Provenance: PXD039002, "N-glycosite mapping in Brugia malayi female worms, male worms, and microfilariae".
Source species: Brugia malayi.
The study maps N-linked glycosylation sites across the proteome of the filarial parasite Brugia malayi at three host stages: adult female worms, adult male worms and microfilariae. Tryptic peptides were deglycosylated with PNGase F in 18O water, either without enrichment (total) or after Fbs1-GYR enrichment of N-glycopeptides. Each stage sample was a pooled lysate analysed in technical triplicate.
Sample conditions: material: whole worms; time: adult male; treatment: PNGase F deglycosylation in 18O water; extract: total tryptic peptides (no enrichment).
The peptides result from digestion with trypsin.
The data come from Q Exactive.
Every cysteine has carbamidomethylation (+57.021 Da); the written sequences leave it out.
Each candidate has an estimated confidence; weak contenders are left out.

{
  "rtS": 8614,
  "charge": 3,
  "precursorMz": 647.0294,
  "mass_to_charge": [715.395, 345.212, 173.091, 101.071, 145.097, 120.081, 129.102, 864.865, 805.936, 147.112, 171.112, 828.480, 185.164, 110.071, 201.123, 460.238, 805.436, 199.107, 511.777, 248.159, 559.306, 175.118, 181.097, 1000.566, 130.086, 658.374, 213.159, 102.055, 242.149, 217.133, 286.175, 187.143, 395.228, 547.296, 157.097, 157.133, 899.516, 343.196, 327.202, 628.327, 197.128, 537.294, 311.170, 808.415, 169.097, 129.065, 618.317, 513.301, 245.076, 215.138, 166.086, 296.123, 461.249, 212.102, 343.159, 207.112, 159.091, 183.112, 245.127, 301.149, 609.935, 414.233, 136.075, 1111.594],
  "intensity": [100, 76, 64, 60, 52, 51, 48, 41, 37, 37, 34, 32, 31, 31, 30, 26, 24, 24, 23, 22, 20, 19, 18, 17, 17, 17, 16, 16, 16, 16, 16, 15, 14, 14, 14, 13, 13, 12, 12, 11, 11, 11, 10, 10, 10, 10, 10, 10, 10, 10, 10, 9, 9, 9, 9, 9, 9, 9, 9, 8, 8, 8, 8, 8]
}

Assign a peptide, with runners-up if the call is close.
{"TAIGAVDPTLTAIGVVDPTK": "99%"}

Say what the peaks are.
147.112 → y1
248.159 → y2
345.212 → y3
460.238 → y4
559.306 → y5
658.374 → y6
715.395 → y7
828.480 → y8
899.516 → y9
1000.566 → y10
173.091 → b2
286.175 → b3
343.196 → b4
414.233 → b5
513.301 → b6
628.327 → b7
1111.594 → b12
129.102 → y1-H2O
130.086 → y1-NH3
327.202 → y3-H2O
808.415 → b9-H2O
145.097 → a2
101.071 → int GA-CO
129.065 → int GA
157.097 → int GV
171.112 → int IG
181.097 → int PT-H2O
187.143 → int TL-CO
197.128 → int TL-H2O
199.107 → int PT
215.138 → int TL
242.149 → int AIG
343.159 → int GAVD